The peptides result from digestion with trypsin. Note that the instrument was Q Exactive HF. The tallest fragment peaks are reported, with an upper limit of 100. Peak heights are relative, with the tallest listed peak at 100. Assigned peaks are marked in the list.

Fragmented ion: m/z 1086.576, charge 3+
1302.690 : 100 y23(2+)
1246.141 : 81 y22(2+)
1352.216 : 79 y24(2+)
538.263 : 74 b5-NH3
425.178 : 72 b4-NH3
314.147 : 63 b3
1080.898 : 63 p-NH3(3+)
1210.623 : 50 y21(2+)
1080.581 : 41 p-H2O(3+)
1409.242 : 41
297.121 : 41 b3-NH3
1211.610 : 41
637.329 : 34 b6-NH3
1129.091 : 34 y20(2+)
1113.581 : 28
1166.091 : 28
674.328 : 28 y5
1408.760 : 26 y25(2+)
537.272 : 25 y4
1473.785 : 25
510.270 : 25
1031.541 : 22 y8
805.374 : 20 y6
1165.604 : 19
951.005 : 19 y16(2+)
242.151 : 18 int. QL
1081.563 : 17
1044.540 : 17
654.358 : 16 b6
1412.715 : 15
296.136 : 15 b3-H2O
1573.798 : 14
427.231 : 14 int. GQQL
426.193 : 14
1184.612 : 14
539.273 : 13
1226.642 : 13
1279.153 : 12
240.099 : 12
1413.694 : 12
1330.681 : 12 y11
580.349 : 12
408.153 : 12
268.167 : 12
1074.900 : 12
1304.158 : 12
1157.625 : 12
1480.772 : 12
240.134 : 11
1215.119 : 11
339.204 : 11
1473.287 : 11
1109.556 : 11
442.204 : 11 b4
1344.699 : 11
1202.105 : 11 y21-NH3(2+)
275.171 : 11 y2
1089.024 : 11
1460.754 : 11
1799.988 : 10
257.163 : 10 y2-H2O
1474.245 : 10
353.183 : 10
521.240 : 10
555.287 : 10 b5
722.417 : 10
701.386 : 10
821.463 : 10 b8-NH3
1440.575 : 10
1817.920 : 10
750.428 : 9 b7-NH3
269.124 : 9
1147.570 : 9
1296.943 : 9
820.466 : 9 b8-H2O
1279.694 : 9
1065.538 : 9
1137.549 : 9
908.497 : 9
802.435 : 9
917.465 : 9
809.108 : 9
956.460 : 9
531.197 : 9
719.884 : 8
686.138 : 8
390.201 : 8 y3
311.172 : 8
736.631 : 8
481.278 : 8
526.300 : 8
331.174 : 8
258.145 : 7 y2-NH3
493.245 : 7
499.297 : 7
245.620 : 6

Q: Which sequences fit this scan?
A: QGQQLVLAYGLADSVRVEIADLIMHFDQK (prob. 99%)

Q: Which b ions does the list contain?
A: b3, b4, b5 and b6.

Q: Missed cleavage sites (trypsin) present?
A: 1 left uncut: after R16.

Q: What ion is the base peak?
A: Ion: y23(2+). m/z: 1302.690. Corresponds to the last 23 residues (LAYGLADSVRVEIADLIMHFDQK), charge 2+.

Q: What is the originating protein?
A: Vitellogenin B (A0A4Y5R7W2, Locusta migratoria), residues 1156 to 1184.